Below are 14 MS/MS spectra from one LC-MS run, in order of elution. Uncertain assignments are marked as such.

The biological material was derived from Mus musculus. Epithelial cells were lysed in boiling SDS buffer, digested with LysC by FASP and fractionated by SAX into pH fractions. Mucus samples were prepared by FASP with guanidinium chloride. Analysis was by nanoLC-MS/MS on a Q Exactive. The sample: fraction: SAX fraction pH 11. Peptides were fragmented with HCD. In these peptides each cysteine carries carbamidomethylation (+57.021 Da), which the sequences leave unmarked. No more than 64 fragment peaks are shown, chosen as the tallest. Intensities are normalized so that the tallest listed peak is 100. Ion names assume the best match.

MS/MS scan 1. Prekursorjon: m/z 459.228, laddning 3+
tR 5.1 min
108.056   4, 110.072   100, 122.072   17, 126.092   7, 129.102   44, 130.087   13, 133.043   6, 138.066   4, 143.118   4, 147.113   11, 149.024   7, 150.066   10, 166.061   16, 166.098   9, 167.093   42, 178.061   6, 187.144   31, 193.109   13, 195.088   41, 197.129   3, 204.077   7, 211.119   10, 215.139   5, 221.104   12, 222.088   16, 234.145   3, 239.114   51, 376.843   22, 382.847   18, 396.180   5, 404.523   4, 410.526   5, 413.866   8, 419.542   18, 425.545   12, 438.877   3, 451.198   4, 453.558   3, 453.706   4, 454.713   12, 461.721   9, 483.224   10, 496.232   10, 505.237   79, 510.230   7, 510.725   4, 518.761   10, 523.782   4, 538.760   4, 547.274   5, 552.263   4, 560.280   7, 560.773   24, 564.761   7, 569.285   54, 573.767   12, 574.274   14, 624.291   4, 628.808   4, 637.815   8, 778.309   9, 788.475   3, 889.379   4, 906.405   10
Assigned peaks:
* 110.072 = imm H
* 569.285 = y9²⁺
* 239.114 = b2
* 129.102 = y1-H2O
* 560.773 = y9-NH3²⁺
* 130.087 = y1-NH3
* 221.104 = b2-H2O
* 425.545 = y10³⁺
* 147.113 = y1
* 518.761 = y8²⁺
* 211.119 = a2
* 906.405 = y7-NH3
* 637.815 = y10²⁺
* 560.280 = y9-H2O²⁺
* 133.043 = imm C(cam)
* 628.808 = y10-H2O²⁺
* 453.706 = y7-NH3²⁺
* 451.198 = y4
* 234.145 = y2
Proposed sequence: THTLCRRCGSK [confident]

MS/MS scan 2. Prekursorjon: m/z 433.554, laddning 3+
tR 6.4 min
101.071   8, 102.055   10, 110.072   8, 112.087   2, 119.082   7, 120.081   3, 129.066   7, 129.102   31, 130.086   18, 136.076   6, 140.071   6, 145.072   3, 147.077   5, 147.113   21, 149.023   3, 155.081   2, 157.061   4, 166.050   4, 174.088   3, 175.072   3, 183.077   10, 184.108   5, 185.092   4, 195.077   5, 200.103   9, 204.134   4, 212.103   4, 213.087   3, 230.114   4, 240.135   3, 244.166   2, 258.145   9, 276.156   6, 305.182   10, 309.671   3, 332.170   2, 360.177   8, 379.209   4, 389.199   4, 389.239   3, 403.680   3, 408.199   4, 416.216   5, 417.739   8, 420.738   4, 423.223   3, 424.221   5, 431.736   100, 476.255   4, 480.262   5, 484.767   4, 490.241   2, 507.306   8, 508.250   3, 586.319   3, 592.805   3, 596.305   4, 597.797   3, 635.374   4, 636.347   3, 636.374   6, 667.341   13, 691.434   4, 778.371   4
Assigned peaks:
* 129.102 = y1-H2O
* 147.113 = y1
* 130.086 = y1-NH3
* 102.055 = imm E
* 258.145 = y2-H2O
* 110.072 = imm H
* 101.071 = imm Q
* 276.156 = y2
* 420.738 = y7²⁺
* 484.767 = y8²⁺
* 596.305 = y5-NH3
* 476.255 = y8-NH3²⁺
* 174.088 = a2
* 389.239 = y3
* 592.805 = y10²⁺
* 112.087 = imm R-NH3
Proposed sequence: NSEQARSHLEK [confident]

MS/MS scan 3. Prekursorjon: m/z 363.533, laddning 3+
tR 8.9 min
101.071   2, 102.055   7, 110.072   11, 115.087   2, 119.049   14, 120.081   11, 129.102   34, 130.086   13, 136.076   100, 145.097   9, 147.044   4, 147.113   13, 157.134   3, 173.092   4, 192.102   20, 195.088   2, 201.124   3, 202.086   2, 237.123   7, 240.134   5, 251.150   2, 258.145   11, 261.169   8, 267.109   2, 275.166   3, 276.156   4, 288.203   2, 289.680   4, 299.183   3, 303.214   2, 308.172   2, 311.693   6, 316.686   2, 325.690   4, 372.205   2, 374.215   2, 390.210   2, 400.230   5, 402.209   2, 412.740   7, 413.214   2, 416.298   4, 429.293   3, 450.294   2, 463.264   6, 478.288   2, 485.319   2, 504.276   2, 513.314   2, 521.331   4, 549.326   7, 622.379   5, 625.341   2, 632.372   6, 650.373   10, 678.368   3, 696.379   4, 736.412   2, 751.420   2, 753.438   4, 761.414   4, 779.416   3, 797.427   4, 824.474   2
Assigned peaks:
* 136.076 = imm Y
* 129.102 = y1-H2O
* 130.086 = y1-NH3
* 147.113 = y1
* 110.072 = imm H
* 258.145 = y2-H2O
* 145.097 = internal-TA-CO
* 102.055 = imm E
* 237.123 = a2
* 412.740 = y7²⁺
* 463.264 = y8²⁺
* 400.230 = internal-TAAR
* 753.438 = y6
* 276.156 = y2
* 173.092 = internal-TA
* 299.183 = internal-AAR
* 267.109 = internal-HE
* 251.150 = internal-LH
* 736.412 = y6-NH3
* 824.474 = y7
* 413.214 = y3
* 478.288 = internal-ARLH
Proposed sequence: YTAARLHEK [confident]

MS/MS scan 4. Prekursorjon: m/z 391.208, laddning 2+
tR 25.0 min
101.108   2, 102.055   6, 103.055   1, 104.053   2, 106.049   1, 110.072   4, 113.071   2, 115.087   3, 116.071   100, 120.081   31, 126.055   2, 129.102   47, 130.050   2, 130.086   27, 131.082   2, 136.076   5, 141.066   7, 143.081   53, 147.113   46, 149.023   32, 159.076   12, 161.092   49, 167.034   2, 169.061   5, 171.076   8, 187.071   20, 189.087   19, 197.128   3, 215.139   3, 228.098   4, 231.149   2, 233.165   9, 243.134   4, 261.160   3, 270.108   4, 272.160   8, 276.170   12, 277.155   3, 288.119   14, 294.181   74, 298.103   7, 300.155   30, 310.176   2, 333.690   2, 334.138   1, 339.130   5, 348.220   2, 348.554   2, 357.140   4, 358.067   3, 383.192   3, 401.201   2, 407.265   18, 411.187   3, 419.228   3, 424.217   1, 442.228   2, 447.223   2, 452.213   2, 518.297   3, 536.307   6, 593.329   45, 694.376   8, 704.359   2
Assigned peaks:
* 294.181 = y2
* 161.092 = a2
* 129.102 = y1-H2O
* 147.113 = y1
* 593.329 = y5
* 120.081 = imm F
* 300.155 = internal-GEI
* 130.086 = y1-NH3
* 187.071 = internal-GE
* 189.087 = b2
* 407.265 = y3
* 288.119 = internal-TGE
* 159.076 = internal-TG
* 276.170 = y2-H2O
* 233.165 = internal-IF-CO
* 694.376 = y6
* 171.076 = b2-H2O
* 141.066 = internal-TG-H2O
* 536.307 = y4
* 102.055 = imm E
* 169.061 = internal-GE-H2O
* 357.140 = b4-H2O
* 228.098 = b3-H2O
* 270.108 = internal-TGE-H2O
* 243.134 = internal-EI
* 518.297 = y4-H2O
* 261.160 = internal-IF
* 215.139 = internal-EI-CO
* 277.155 = y2-NH3
* 401.201 = internal-TGEI
* 101.108 = imm K
* 131.082 = internal-TG-CO
* 447.223 = internal-GEIF
Proposed sequence: STGEIFK [confident]

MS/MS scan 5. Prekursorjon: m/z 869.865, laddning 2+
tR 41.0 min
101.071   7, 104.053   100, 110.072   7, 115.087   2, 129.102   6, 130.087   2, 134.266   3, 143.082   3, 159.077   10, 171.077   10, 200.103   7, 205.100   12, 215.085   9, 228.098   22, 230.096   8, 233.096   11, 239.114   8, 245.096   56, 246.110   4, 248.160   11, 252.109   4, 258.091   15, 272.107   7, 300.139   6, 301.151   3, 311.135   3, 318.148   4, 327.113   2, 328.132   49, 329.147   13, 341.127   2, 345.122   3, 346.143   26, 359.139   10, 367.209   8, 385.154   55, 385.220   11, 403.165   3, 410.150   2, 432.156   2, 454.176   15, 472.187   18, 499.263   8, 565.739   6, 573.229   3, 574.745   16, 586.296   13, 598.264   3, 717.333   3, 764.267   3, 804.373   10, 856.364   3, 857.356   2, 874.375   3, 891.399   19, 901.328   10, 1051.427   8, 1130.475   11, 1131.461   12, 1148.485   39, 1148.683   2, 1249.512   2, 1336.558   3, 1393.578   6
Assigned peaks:
* 104.053 = imm M
* 245.096 = b2
* 385.154 = b4-H2O
* 328.132 = b3-H2O
* 1148.485 = y10
* 346.143 = b3
* 228.098 = internal-TGS-H2O
* 891.399 = y8
* 472.187 = b5-H2O
* 574.745 = y10²⁺
* 258.091 = internal-PC
* 586.296 = y5
* 205.100 = internal-MT-CO
* 1131.461 = y10-NH3
* 233.096 = internal-MT
* 1130.475 = y10-H2O
* 248.160 = y2
* 385.220 = y3
* 804.373 = y7
* 359.139 = internal-TPC
* 159.077 = internal-TG
* 215.085 = internal-MT-H2O
* 239.114 = internal-HT
* 367.209 = y3-H2O
* 499.263 = y4
* 1051.427 = y9
* 230.096 = internal-PC-CO
* 110.072 = imm H
* 1393.578 = y13
* 129.102 = y1-H2O
* 565.739 = y10-H2O²⁺
* 246.110 = internal-TGS
* 252.109 = internal-NH
* 318.148 = a3
* 345.122 = internal-PCS
* 573.229 = b6-H2O
* 874.375 = y8-NH3
* 403.165 = b4
* 1336.558 = y12
* 717.333 = y6
* 432.156 = internal-PCSS
* 341.127 = internal-TPC-H2O
* 130.087 = y1-NH3
* 327.113 = internal-PCS-H2O
Proposed sequence: [+42.0106]-AMTGSTPCSSMSNHTK [confident]

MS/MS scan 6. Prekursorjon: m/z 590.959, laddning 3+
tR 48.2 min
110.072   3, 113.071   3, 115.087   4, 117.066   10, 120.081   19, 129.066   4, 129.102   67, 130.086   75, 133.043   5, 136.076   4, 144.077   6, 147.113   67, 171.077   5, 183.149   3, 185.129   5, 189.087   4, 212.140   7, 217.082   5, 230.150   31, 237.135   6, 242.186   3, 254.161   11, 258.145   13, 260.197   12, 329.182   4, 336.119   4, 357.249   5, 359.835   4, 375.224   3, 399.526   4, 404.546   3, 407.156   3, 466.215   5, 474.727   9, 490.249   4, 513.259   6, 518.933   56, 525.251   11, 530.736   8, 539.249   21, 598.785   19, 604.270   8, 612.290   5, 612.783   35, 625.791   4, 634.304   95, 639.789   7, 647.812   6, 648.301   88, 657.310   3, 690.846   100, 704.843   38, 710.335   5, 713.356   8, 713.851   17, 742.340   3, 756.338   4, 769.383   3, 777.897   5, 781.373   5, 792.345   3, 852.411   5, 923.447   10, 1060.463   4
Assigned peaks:
* 130.086 = y1-NH3
* 129.102 = y1-H2O
* 147.113 = y1
* 518.933 = y12³⁺
* 120.081 = imm F
* 260.197 = y2
* 133.043 = imm C(cam)
* 217.082 = b2
* 777.897 = y12²⁺
* 189.087 = a2
* 756.338 = b12²⁺
* 136.076 = imm Y
* 769.383 = y12-NH3²⁺
* 242.186 = y2-H2O
Proposed sequence: TDPRYSCQREFALK [tentative]

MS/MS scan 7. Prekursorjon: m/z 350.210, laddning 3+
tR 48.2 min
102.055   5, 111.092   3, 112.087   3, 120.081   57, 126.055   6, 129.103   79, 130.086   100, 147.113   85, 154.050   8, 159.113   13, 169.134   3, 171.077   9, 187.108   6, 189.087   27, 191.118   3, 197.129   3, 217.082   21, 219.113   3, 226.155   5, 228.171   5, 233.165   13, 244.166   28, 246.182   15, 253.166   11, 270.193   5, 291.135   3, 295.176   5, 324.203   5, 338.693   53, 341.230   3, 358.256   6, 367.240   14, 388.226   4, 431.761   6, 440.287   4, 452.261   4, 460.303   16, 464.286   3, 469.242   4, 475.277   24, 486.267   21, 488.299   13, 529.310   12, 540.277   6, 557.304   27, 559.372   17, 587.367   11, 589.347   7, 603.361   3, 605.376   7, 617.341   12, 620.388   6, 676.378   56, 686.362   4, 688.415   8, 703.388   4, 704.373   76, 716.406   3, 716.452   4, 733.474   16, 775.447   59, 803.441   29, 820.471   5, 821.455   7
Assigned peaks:
* 130.086 = y1-NH3
* 147.113 = y1
* 129.103 = y1-H2O
* 775.447 = a7
* 120.081 = imm F
* 803.441 = b7
* 475.277 = y8²⁺
* 486.267 = internal-SELR
* 733.474 = y6
* 246.182 = y2
* 367.240 = y6²⁺
* 488.299 = internal-LRAF
* 159.113 = a2
* 620.388 = y5
* 187.108 = b2
* 431.761 = y7²⁺
* 102.055 = imm E
* 228.171 = y2-H2O
* 716.452 = y6-NH3
* 112.087 = imm R-NH3
* 464.286 = y4
* 197.129 = y3²⁺
* 341.230 = internal-LRA
* 603.361 = y5-NH3
Proposed sequence: VSELRAFVK [confident]

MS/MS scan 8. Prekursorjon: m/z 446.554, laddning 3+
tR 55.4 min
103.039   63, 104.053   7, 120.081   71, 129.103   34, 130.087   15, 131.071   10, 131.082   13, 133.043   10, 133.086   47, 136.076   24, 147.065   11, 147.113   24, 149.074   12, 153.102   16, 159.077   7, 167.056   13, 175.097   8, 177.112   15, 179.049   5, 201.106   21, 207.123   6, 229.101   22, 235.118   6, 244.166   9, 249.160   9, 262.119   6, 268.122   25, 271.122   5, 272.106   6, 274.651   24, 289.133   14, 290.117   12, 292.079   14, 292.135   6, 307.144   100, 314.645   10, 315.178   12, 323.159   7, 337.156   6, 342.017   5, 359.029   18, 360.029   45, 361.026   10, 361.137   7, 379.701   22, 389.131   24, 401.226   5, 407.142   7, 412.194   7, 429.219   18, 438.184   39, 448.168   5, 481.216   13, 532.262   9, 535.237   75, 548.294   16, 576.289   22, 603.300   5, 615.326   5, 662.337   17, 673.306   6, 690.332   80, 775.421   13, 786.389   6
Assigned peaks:
* 307.144 = y2
* 690.332 = b6
* 535.237 = y4
* 120.081 = imm F
* 438.184 = y3
* 129.103 = y1-H2O
* 268.122 = y4²⁺
* 389.131 = internal-PMC
* 147.113 = y1
* 229.101 = internal-PM
* 576.289 = b5
* 201.106 = internal-PM-CO
* 429.219 = b4
* 662.337 = a6
* 548.294 = a5
* 130.087 = y1-NH3
* 289.133 = y2-H2O
* 292.079 = internal-MC
* 131.082 = a2
* 315.178 = b3
* 290.117 = y2-NH3
* 133.043 = imm C(cam)
* 532.262 = internal-RNFN
* 412.194 = b4-NH3
* 159.077 = b2
* 104.053 = imm M
* 673.306 = b6-NH3
* 786.389 = b7-NH3
* 337.156 = b6-NH3²⁺
* 262.119 = internal-NF
* 401.226 = a4
Proposed sequence: SARNFNLPMCK [confident]

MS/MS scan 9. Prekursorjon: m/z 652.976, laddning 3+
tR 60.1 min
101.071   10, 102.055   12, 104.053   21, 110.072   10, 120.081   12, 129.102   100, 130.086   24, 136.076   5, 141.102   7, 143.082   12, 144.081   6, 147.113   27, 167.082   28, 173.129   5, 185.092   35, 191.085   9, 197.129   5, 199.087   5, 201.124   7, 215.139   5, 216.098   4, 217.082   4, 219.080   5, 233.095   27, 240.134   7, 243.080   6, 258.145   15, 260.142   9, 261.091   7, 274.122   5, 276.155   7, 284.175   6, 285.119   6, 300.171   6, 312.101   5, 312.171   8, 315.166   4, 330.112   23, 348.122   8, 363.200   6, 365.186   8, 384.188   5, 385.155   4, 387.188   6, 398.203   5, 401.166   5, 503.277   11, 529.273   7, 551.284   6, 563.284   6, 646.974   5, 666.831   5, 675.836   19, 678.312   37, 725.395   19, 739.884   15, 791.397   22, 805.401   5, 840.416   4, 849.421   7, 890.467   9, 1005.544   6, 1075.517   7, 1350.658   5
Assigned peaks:
* 129.102 = y1-H2O
* 147.113 = y1
* 233.095 = a2
* 130.086 = y1-NH3
* 330.112 = b3-H2O
* 104.053 = imm M
* 675.836 = y11²⁺
* 258.145 = y2-H2O
* 739.884 = y12²⁺
* 102.055 = a1
* 120.081 = imm F
* 503.277 = y8²⁺
* 101.071 = imm Q
* 348.122 = b3
* 261.091 = b2
* 276.155 = y2
* 387.188 = y3-NH3
* 243.080 = b2-H2O
* 1005.544 = y8
* 551.284 = y4
* 1350.658 = y11
* 666.831 = y11-H2O²⁺
* 805.401 = y13²⁺
* 646.974 = precursor-H2O³⁺
Proposed sequence: EMSMKTEDAQRVFQEK [confident]

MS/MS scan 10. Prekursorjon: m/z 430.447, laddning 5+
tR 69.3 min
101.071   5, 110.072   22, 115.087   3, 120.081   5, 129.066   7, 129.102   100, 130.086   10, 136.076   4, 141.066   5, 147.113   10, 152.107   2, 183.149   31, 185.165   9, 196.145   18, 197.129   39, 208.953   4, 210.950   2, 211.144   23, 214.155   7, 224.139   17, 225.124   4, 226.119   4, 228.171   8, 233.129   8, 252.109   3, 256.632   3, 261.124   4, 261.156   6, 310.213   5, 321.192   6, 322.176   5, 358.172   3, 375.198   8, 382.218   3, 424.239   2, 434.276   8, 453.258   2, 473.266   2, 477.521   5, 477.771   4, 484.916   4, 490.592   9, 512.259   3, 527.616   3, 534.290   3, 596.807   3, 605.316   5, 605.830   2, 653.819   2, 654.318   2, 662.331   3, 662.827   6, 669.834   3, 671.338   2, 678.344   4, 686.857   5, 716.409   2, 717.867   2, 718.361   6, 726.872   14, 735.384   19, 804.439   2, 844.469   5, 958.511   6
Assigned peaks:
* 129.102 = y1-H2O
* 110.072 = imm H
* 735.384 = y12²⁺
* 224.139 = b2-H2O
* 726.872 = y12-NH3²⁺
* 147.113 = y1
* 130.086 = y1-NH3
* 490.592 = y12³⁺
* 434.276 = b4-H2O
* 375.198 = y3
* 214.155 = a2
* 321.192 = b3-H2O
* 261.156 = y2
* 686.857 = y11²⁺
* 101.071 = a1
* 310.213 = internal-PLV
* 322.176 = b3-NH3
* 225.124 = b2-NH3
* 678.344 = y11-NH3²⁺
* 136.076 = imm Y
* 358.172 = y3-NH3
* 596.807 = y10-NH3²⁺
* 382.218 = y16⁵⁺
* 256.632 = y4²⁺
* 512.259 = y4
* 716.409 = internal-PYLRSV
Proposed sequence: QLPLVKPYLRSVQNHNNK [fairly confident]

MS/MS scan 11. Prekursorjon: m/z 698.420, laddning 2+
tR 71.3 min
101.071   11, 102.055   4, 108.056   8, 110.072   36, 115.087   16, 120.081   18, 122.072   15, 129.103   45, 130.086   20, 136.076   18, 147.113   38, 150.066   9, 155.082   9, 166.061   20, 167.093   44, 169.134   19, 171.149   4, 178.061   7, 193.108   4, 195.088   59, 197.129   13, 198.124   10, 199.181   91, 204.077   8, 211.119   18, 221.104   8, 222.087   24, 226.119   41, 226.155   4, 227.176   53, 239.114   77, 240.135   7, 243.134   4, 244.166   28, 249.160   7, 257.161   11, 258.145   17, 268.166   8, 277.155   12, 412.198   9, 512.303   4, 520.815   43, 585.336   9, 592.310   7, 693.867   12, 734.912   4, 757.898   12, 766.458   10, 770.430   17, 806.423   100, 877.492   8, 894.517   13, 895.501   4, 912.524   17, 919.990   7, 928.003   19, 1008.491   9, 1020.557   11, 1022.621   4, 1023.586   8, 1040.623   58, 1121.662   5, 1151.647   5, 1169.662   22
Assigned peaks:
* 129.103 = y1-H2O
* 147.113 = y1
* 130.086 = y1-NH3
* 258.145 = b2
* 101.071 = imm Q
* 257.161 = y2-H2O
* 585.336 = b5
* 240.135 = b2-H2O
* 1121.662 = b10
* 102.055 = imm E
Proposed sequence: KEKAQLLVNPQK [fairly confident]

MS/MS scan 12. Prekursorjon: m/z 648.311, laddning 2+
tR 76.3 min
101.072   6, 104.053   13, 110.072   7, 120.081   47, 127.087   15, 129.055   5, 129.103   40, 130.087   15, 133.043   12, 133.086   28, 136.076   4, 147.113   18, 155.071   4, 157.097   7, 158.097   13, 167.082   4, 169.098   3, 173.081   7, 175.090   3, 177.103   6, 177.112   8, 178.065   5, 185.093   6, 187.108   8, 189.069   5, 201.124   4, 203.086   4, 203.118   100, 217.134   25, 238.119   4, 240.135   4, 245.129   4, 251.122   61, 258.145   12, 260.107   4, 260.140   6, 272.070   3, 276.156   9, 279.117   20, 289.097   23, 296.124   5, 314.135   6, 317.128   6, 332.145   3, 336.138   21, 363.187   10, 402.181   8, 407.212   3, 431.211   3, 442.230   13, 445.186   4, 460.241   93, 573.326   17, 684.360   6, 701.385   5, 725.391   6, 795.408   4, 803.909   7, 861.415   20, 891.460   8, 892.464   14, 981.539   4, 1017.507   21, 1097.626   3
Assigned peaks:
* 460.241 = y4
* 251.122 = a2
* 120.081 = imm F
* 129.103 = y1-H2O
* 289.097 = internal-CQ
* 336.138 = b3
* 1017.507 = y9
* 861.415 = y7
* 279.117 = b2
* 147.113 = y1
* 573.326 = y5
* 130.087 = y1-NH3
* 442.230 = y4-H2O
* 104.053 = imm M
* 258.145 = y2-H2O
* 133.043 = imm C(cam)
* 363.187 = y3
* 276.156 = y2
* 402.181 = internal-CQL
* 157.097 = internal-GV
* 101.072 = imm Q
* 317.128 = internal-GVC
* 314.135 = internal-PSE
* 185.093 = internal-PS
* 684.360 = y6-NH3
* 296.124 = internal-PSE-H2O
* 189.069 = internal-MG
* 701.385 = y6
* 167.082 = internal-PS-H2O
* 260.107 = internal-VC
* 445.186 = internal-GVCQ
* 431.211 = y7²⁺
Proposed sequence: FMGVCQLPSEK [confident]

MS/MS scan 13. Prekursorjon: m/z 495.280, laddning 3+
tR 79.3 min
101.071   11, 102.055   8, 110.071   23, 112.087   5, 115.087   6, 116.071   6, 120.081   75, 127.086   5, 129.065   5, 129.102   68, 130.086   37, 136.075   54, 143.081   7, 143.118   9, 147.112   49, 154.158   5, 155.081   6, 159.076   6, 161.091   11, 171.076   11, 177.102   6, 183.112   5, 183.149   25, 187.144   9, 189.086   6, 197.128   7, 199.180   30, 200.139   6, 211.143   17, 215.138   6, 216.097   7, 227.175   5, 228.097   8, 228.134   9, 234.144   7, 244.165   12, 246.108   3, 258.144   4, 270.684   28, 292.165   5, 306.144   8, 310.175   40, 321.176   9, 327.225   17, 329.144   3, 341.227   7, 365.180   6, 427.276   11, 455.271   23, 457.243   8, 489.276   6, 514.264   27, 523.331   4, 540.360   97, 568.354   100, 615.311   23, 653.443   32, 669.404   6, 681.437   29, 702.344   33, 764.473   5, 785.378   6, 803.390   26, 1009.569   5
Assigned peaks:
* 568.354 = b6
* 540.360 = a6
* 120.081 = imm F
* 129.102 = y1-H2O
* 136.075 = imm Y
* 147.112 = y1
* 310.175 = y2
* 130.086 = y1-NH3
* 702.344 = y6
* 653.443 = a7
* 199.180 = internal-IL-CO
* 681.437 = b7
* 514.264 = y4
* 803.390 = y7
* 455.271 = b5
* 615.311 = y5
* 161.091 = internal-TS-CO
* 427.276 = a5
* 171.076 = internal-TS-H2O
* 228.134 = internal-GGI
* 187.144 = internal-LT-CO
* 457.243 = y3
* 228.097 = internal-STG-H2O
* 306.144 = internal-TGF
* 197.128 = internal-LT-H2O
* 341.227 = b3
* 489.276 = precursor-H2O³⁺
* 159.076 = internal-TG
* 215.138 = internal-LT
* 189.086 = internal-TS
* 785.378 = y7-H2O
* 112.087 = imm R-NH3
* 227.175 = internal-IL
* 764.473 = b8-H2O
* 292.165 = y2-H2O
* 1009.569 = b11-H2O
* 246.108 = internal-STG
Proposed sequence: LARGGILTSTGFYK [confident]

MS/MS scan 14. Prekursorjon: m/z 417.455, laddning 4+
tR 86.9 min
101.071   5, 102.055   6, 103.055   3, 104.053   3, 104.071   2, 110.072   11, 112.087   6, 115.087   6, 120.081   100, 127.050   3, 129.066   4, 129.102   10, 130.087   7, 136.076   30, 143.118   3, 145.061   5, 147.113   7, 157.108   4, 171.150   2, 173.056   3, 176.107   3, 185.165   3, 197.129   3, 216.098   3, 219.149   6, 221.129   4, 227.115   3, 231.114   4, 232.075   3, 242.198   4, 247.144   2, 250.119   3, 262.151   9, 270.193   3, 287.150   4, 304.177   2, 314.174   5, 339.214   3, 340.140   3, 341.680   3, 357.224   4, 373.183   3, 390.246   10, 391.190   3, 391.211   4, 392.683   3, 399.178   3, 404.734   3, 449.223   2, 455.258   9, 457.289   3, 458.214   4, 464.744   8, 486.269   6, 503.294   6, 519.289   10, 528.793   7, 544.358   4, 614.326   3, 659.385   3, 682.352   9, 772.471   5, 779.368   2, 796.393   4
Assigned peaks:
* 120.081 = imm F
* 136.076 = imm Y
* 390.246 = y3
* 129.102 = y1-H2O
* 519.289 = y4
* 682.352 = y5
* 130.087 = y1-NH3
* 147.113 = y1
* 102.055 = imm E
* 112.087 = imm R-NH3
* 145.061 = a2
* 458.214 = b4-H2O
* 796.393 = y6
* 341.680 = y5²⁺
* 216.098 = internal-TN
* 373.183 = internal-ESR
* 173.056 = b2
* 779.368 = y6-NH3
* 304.177 = internal-FR
* 449.223 = y7²⁺
Proposed sequence: DGFRFFTNYESRK [confident]